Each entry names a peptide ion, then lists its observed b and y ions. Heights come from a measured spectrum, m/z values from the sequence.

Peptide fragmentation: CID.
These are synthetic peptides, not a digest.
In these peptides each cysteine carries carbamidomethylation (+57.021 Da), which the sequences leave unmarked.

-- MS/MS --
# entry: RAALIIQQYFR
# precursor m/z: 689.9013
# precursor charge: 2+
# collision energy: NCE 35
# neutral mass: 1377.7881
228.146|4% b2,
263.179|4% b5 2+,
299.183|13% b3,
319.721|4% b6 2+,
322.187|9% y2,
371.188|7% y5 2+,
383.750|21% b7 2+,
412.267|32% b4,
447.780|12% b8 2+,
484.272|6% y7 2+,
485.251|14% y3,
525.351|84% b5,
529.311|9% b9 2+,
576.332|15% y9 2+,
613.309|18% y4,
638.435|76% b6,
741.368|29% y5,
766.493|51% b7,
854.452|54% y6,
894.552|91% b8,
967.536|39% y7,
1057.615|58% b9,
1080.620|36% y8,
1151.657|53% y9,
1204.684|80% b10,
1222.694|100% y10

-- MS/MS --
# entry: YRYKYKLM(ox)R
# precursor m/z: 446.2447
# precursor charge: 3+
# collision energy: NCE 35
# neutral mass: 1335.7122
175.119|10% y1,
218.123|1% y3 2+,
242.121|1% b3 2+,
282.170|6% y4 2+,
306.169|5% b4 2+,
320.172|7% b2,
322.154|6% y2,
363.702|18% y5 2+,
387.700|23% b5 2+,
427.749|24% y6 2+,
435.238|100% y3,
451.748|13% b6 2+,
483.235|4% b3,
508.290|9% b7 2+,
509.281|10% y7 2+,
563.333|16% y4,
581.807|11% b8 2+,
587.332|1% y8 2+,
611.330|28% b4,
726.397|5% y5,
774.393|9% b5,
854.492|1% y6,
902.488|1% b6,
1015.572|1% b7

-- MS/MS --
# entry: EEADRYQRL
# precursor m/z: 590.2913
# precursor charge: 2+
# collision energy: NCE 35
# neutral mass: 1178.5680
259.092|1% b2,
288.203|4% y2,
290.166|1% y4 2+,
301.132|1% b5 2+,
330.130|1% b3,
368.217|73% y5 2+,
416.262|5% y3,
425.730|3% y6 2+,
445.157|1% b4,
446.693|1% b7 2+,
461.249|60% y7 2+,
524.744|100% b8 2+,
525.770|52% y8 2+,
579.325|9% y4,
601.258|2% b5,
735.426|1% y5,
764.321|3% b6,
892.380|6% b7,
921.490|1% y7,
1048.481|1% b8,
1050.533|1% y8

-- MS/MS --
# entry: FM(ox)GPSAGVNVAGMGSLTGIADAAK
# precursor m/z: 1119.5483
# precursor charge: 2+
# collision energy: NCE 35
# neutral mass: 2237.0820
352.133|1% b3,
404.214|5% y4,
449.185|1% b4,
475.251|20% y5,
536.217|2% b5,
588.335|3% y6,
607.254|7% b6,
645.357|20% y7,
664.276|3% b7,
681.358|4% y15 2+,
746.404|23% y8,
763.344|11% b8,
851.943|2% y19 2+,
859.488|14% y9,
877.387|9% b9,
895.459|4% y20 2+,
943.986|17% y21 2+,
946.520|19% y10,
972.496|65% y22 2+,
976.456|29% b10,
1003.542|72% y11,
1046.014|8% y23 2+,
1047.493|28% b11,
1104.514|7% b12,
1134.582|18% y12,
1191.604|100% y13,
1235.555|19% b13,
1262.641|86% y14,
1292.576|6% b14,
1361.709|35% y15,
1379.608|4% b15,
1475.752|85% y16,
1492.692|12% b16,
1574.821|13% y17,
1593.740|10% b17,
1631.842|59% y18,
1650.761|2% b18,
1702.879|17% y19,
1763.845|20% b19,
1789.911|1% y20,
1834.883|7% b20,
1943.985|10% y22,
1949.910|13% b21

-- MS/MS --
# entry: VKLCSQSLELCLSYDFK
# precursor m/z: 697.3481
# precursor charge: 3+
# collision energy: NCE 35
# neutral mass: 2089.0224
205.108|1% y3 2+,
228.171|4% b2,
251.146|1% b4 2+,
294.181|14% y2,
330.155|3% y5 2+,
341.255|10% b3,
358.692|3% b6 2+,
402.208|4% b7 2+,
409.208|22% y3,
458.750|9% b8 2+,
466.713|74% y7 2+,
501.285|6% b4,
523.255|80% y8 2+,
523.271|80% b9 2+,
572.271|49% y4,
579.813|23% b10 2+,
587.776|11% y9 2+,
588.317|13% b5,
644.318|10% y10 2+,
659.304|100% y5,
687.834|45% y11 2+,
716.370|23% b12 2+,
716.376|23% b6,
759.886|26% b13 2+,
772.388|54% y6,
803.408|7% b7,
841.418|14% b14 2+,
875.395|3% y14 2+,
898.932|47% b15 2+,
916.492|16% b8,
931.937|12% y15 2+,
932.418|62% y7,
972.466|18% b16 2+,
995.984|1% y16 2+,
1045.502|46% y8,
1045.535|46% b9,
1158.619|13% b10,
1174.545|11% y9,
1287.629|1% y10,
1318.649|1% b11,
1374.661|1% y11